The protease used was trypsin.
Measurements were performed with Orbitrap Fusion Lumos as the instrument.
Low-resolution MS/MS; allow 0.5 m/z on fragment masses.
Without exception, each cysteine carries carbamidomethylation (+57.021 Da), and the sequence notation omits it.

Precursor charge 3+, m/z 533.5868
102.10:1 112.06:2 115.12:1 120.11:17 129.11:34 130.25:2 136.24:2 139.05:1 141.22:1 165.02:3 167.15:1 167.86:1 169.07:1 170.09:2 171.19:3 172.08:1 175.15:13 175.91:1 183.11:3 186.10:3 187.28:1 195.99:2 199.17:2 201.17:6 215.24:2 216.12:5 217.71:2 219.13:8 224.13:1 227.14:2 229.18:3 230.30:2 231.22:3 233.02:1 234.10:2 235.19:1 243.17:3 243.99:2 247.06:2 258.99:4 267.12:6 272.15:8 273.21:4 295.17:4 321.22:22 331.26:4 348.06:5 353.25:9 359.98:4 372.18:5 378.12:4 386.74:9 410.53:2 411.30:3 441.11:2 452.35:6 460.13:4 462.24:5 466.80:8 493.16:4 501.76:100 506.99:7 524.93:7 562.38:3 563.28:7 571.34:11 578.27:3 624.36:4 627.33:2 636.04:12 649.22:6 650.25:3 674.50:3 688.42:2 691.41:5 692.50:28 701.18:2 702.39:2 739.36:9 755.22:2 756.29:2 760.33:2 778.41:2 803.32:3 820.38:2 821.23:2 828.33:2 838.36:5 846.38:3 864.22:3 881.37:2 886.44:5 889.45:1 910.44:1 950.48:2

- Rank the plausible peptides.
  {"SKLEEMYEERER": "confident"}

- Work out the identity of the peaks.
  175.15 = y1; 216.12 = b2; 460.13 = y3; 571.34 = y8^2 or y4-18; 636.04 = y9^2; 692.50 = y10^2